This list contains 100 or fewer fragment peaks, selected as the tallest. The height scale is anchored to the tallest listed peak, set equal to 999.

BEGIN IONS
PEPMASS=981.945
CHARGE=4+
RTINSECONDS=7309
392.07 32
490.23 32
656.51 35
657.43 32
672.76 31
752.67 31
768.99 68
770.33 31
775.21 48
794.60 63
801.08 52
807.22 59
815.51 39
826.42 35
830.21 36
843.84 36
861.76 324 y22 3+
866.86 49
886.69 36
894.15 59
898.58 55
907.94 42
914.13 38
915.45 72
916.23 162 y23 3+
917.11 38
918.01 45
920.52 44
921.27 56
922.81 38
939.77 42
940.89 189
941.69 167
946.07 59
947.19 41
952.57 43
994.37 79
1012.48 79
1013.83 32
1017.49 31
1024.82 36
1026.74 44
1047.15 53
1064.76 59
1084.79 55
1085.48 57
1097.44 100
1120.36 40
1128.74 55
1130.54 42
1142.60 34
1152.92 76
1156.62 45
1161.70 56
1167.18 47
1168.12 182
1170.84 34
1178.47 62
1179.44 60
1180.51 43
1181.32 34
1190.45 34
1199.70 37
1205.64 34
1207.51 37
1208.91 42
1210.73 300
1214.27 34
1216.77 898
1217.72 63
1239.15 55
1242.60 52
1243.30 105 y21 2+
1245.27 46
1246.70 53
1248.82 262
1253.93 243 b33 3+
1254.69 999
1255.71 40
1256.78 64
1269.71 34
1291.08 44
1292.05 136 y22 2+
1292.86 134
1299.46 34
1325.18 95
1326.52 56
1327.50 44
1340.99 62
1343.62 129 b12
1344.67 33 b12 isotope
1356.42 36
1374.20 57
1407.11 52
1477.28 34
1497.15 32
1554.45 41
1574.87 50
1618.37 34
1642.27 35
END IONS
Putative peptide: DGSNEGIYNTEYPFFSVQFHPESTPGPRDTEFLF
Confidence: fairly confident
Theoretical neutral mass: 3923.7591 Da | Matched intensity: 14% | Bond coverage: 4 of 33 | Source protein: Multifunctional protein ura1 (ura1, Q09794) | Protein positions: 403-436 | Species: Schizosaccharomyces pombe | Neutral mass: 3923.751 Da | Order not shown by the fragments: D1-E11, F14-L33

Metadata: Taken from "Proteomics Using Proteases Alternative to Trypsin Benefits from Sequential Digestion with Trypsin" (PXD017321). This one is from Schizosaccharomyces pombe OY26. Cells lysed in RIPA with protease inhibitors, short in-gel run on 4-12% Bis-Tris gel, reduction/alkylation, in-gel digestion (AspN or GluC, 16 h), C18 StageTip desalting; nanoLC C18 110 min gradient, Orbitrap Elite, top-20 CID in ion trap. Conditions of this sample: strain: oy26; material: whole cell lysate; extract: in-gel digest with AspN. enzyme=Asp-N. Instrument: LTQ Orbitrap Elite, CID. Low-resolution MS/MS; allow 0.5 m/z on fragment masses.